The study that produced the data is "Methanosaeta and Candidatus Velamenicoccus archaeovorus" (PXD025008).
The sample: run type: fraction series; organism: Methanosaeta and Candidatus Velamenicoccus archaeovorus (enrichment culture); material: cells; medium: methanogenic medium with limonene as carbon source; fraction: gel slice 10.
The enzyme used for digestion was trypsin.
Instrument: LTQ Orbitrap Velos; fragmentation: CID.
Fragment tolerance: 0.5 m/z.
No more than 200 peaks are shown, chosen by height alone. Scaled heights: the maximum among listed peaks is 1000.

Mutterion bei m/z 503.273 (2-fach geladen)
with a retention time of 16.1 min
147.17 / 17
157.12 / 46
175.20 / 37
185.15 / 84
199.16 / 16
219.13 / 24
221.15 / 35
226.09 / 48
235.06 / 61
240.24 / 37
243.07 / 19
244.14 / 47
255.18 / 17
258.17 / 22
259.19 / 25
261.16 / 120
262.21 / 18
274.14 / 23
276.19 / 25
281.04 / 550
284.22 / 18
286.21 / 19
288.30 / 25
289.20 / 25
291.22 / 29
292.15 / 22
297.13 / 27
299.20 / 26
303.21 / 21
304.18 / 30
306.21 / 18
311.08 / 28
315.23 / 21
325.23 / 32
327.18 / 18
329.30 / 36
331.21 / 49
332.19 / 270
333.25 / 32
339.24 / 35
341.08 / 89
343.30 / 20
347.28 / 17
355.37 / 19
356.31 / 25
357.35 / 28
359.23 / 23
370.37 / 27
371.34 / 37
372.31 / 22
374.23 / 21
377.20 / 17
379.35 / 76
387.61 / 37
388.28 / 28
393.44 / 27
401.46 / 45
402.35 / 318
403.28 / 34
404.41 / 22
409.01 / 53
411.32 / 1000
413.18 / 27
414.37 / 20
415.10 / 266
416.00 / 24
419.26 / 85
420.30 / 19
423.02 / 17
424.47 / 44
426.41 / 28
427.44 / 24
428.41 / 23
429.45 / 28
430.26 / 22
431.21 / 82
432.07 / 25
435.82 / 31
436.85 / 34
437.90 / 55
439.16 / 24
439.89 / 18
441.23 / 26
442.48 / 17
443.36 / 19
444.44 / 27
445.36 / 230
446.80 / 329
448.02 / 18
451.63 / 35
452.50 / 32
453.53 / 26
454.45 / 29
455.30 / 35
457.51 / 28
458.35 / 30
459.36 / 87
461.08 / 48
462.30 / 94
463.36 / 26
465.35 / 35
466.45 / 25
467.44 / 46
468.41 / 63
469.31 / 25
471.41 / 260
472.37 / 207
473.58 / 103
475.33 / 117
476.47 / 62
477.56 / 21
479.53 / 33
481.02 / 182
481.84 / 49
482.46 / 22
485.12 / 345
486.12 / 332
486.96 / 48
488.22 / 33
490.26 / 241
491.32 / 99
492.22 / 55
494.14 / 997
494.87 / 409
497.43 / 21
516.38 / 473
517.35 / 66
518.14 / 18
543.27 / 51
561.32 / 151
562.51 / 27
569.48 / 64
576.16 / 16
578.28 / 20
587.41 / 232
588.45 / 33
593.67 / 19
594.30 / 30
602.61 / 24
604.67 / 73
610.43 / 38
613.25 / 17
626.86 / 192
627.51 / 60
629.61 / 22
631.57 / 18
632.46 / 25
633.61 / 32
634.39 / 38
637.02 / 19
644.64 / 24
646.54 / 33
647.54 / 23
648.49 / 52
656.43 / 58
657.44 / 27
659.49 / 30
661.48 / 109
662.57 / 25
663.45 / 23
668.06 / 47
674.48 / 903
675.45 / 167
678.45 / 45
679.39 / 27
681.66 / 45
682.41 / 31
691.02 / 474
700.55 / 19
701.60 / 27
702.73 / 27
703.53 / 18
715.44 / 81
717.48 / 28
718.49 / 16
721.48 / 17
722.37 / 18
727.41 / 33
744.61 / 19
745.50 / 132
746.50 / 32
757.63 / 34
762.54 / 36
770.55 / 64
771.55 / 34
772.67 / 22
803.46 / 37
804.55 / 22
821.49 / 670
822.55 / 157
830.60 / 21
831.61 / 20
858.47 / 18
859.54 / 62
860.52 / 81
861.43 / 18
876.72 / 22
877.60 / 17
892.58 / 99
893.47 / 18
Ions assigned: 185.15 is b2 | 261.16 is y2 | 304.18 is a3 | 332.19 is b3 or y3 | 411.32 is y8²⁺ | 419.26 is b4 | 420.30 is b4 13C | 445.36 is y4 | 446.80 is y9²⁺ | 462.30 is a5 | 490.26 is b5 | 491.32 is b5 13C | 494.14 is prec-H2O²⁺ | 516.38 is y5 | 517.35 is y5 13C | 543.27 is b6-H2O | 561.32 is b6 | 562.51 is b6 13C | 587.41 is y6 | 588.45 is y6 13C | 674.48 is y7 | 675.45 is y7 13C | 727.41 is b8-H2O | 745.50 is b8 | 746.50 is b8 13C | 821.49 is y8 | 822.55 is y8 13C | 859.54 is b9 | 892.58 is y9 | 893.47 is y9 13C
Peptide call: LAM[Oxidation]SAALANK
ID confidence: 99%
Elemental formula: C42H76N12O14S